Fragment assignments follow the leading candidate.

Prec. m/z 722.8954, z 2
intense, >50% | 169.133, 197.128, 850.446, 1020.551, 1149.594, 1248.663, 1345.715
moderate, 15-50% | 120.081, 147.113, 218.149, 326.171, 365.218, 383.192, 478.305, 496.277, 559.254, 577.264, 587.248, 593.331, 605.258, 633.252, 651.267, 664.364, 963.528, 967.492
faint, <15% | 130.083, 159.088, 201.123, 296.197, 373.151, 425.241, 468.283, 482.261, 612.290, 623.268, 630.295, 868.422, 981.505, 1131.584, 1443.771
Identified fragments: y(10) 1149.594; a(2) 169.133; b(2) 197.128; y(7) 850.446; y(12) 1345.715; y(9) 1020.551; y(11) 1248.663; internal PVE 326.171; y(6) 664.364; imm F 120.081; y(3) 365.218; internal PVEG 383.192; y(2) 218.149; y(4) 478.305; b(9) 967.492; y(8) 963.528; y(1) 147.113; internal PVEGI 496.277; y(5) 593.331; y(10)-18 1131.584; b(4) 425.241; b(3) 296.197; y(2)-17 201.123; internal WAD 373.151; b(5) 482.261
Candidate: VPVEGIWADIFAK
Reliability: 99%
Other contenders: none
PTMs: none; Calculated mass: 1443.7762 Da; Mass error: +0.0 ppm; Residues the ladder does not order: none

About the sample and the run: enzyme=trypsin.